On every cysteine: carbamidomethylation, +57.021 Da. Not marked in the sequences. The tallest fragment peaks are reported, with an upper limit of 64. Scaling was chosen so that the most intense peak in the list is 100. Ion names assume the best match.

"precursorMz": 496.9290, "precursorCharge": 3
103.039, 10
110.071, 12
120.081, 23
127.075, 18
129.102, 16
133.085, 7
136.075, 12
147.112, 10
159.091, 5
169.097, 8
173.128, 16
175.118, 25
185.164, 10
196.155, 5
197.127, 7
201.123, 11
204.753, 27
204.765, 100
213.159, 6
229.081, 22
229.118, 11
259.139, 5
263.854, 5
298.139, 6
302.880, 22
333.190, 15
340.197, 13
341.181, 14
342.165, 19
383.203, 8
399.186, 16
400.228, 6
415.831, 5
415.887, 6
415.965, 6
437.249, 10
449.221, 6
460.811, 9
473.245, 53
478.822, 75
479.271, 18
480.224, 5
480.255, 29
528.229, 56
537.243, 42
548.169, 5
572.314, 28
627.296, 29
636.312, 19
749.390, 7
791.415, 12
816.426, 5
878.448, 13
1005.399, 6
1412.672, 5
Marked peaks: 175.118 y_1; 229.081 b_2; 259.139 y_2-NH3; 342.165 b_3; 399.186 b_4; 473.245 y_5-CH4SO; 480.224 y_4; 528.229 b_5; 537.243 y_5; 572.314 y_6-CH4SO; 627.296 b_6; 636.312 y_6; 749.390 y_7
Proposed sequence: (+26)-SDIGEVILVGGM(ox)TR (90%)
Modifications: an acetaldehyde adduct on the N-terminus and oxidation on M12
Theoretical neutral mass: 1487.7654 Da
Precursor mass error: -0.1 ppm
Matched intensity: 35%
Protein match: Stress-70 protein, mitochondrial (Hspa9, P38647)
Taxon: Mus musculus

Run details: Organism: Mus musculus. The sample: treatment: anti-DBT antibody pull-down. The digesting enzyme was trypsin. Instrument: Q Exactive (fragmentation by HCD).